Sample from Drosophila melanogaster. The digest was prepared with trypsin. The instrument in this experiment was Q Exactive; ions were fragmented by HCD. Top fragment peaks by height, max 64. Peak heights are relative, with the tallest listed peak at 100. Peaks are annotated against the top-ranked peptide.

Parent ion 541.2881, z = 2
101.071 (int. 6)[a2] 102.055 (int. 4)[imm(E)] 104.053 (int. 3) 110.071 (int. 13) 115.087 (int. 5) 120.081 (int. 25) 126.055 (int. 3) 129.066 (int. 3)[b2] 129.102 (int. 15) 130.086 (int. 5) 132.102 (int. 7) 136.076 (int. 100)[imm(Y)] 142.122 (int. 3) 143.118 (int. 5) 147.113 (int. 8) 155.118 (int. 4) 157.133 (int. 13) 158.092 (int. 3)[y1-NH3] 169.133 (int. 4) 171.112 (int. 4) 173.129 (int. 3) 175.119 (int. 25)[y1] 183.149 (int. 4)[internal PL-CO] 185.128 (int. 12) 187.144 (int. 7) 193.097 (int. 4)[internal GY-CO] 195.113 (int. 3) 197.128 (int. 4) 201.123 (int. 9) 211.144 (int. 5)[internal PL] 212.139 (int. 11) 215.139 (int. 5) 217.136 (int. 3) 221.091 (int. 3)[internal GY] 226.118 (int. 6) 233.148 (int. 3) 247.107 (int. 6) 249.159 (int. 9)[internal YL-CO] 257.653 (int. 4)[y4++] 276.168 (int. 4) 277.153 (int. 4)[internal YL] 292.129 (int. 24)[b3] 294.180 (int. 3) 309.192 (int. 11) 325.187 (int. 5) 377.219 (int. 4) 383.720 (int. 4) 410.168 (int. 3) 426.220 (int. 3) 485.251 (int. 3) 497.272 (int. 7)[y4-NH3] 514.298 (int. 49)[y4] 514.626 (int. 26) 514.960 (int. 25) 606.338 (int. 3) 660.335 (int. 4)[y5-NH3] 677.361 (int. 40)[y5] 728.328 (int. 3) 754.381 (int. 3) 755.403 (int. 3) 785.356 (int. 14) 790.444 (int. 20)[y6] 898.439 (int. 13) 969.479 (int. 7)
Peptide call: AGYLYPLER 0.99
Molecular formula: C51H76N12O14 | Theoretical neutral mass: 1080.5604 Da | Mass error: +1.2 ppm | Cleavages seen: 5 of 8 | Protein: FACT complex subunit Ssrp1 (Ssrp, Q05344) | Measured neutral mass: 1080.562 Da | Termini: one end was not made by the enzyme